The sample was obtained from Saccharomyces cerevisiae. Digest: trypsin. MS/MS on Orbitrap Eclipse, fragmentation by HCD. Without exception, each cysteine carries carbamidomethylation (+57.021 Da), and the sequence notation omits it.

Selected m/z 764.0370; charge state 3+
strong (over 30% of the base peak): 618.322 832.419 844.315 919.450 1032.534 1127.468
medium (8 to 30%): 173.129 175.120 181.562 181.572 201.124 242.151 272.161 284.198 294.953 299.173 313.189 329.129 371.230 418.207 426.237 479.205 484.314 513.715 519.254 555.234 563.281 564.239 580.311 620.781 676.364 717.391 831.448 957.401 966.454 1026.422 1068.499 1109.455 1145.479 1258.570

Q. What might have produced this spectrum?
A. CPAPSDSEISTILSDVVTNER
Confidence: 99%

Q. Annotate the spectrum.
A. 919.450 is y(8), 1032.534 is y(9), 844.315 is b(8), 1127.468 is b(11)-H2O, 618.322 is y(5), 832.419 is y(7), 717.391 is y(6), 519.254 is y(4), 957.401 is b(9), 1145.479 is b(11), 329.129 is b(3), 173.129 is int IS-CO, 418.207 is y(3), 201.124 is int IS, 175.120 is y(1), 1026.422 is b(10)-H2O, 1258.570 is b(12)

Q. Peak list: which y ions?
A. y1, y3, y4, y5, y6, y7, y8 and y9.

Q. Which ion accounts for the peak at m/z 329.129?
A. That peak, m/z 329.129, is b(3): the first 3 residues (CPA), charge 1+.

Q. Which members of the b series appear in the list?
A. b3, b8, b9, b11 and b12.